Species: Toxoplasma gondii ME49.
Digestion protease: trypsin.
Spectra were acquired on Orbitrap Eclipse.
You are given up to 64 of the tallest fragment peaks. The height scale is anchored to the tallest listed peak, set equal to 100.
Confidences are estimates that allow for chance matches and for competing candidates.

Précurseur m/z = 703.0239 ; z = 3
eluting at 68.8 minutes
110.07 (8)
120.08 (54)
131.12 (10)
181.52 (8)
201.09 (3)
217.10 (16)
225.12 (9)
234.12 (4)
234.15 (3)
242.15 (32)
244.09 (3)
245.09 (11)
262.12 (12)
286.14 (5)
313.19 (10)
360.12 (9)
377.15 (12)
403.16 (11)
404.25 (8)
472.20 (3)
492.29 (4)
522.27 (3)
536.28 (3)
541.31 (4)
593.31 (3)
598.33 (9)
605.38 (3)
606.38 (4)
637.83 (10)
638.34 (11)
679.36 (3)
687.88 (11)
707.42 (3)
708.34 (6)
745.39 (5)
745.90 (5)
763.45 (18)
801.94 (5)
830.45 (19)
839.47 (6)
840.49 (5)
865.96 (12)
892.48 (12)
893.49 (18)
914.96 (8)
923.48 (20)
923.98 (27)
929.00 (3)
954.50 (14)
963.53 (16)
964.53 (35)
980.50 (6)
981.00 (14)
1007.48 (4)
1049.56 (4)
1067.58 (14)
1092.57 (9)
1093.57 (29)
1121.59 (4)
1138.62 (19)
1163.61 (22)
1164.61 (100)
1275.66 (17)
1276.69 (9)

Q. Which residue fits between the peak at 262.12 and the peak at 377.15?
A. The gap amounts to 115.03; the matching residue is aspartate (D) at residue mass 115.03.

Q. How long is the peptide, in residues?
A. 20 residues in total.

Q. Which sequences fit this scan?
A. FNDAGLDVHAIDLQGHGLSK, confident

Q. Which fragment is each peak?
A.
  234.15 y2
  404.25 y4
  541.31 y5
  598.33 y6
  839.47 y8
  954.50 y9
  1067.58 y10
  1138.62 y11
  1275.66 y12
  638.34 y12(2+)
  687.88 y13(2+)
  745.39 y14(2+)
  801.94 y15(2+)
  830.45 y16(2+)
  865.96 y17(2+)
  923.48 y18(2+)
  980.50 y19(2+)
  262.12 b2
  377.15 b3
  1049.56 y10-H2O
  1121.59 y11-NH3
  679.36 y13-NH3(2+)
  914.96 y18-NH3(2+)
  245.09 b2-NH3
  360.12 b3-NH3
  234.12 a2
  244.09 internal DAG
  286.14 internal GLD
  110.07 H immonium
  120.08 F immonium
  923.98 y18(2+) 13C
Likely co-fragmented peptide: LQAEAEGTIFLGR (2+), giving b2 242.15, b3 313.19, y4 492.29, y5 605.38, y7 763.45, y9 963.53, y10 1092.57, y11 1163.61